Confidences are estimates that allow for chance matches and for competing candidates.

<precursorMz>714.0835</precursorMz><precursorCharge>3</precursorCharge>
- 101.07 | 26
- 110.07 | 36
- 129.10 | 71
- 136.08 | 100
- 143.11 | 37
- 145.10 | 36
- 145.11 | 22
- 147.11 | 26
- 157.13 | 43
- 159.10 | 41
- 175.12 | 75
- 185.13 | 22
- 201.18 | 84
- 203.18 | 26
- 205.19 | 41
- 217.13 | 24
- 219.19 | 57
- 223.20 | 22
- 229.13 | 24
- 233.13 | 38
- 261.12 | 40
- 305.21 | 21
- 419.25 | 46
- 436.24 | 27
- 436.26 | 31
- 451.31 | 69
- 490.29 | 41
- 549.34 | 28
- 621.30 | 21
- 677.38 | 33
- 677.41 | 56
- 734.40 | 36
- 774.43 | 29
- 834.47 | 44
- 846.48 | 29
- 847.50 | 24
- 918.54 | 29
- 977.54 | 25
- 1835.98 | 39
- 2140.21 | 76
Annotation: 175.12 y1; 734.40 y6; 419.25 b1; 490.29 b2; 229.13 y2-NH3
Matches:
  (+304.21)-NALK(+304.21)EEILMLMAR, probability 90%
Modifications: an iTRAQ 8-plex tag on the N-terminus and an iTRAQ 8-plex tag on K4
Precursor mass error: -3.9 ppm
Share of listed intensity explained: 14%
Backbone bonds with an ion: 4 of 12
Protein: Small ribosomal subunit protein mS39 (PTCD3, A0ABI7VZY3)
Residues: 534-546
Organism: Felis catus
Stretches of unproven order: L3-I7, L8-A12

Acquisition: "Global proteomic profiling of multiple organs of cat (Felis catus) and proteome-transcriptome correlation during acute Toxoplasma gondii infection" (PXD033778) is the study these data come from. The material is from Felis catus. Experimental condition: time: 7 days post-infection. Digested with trypsin. Source instrument: TripleTOF 5600.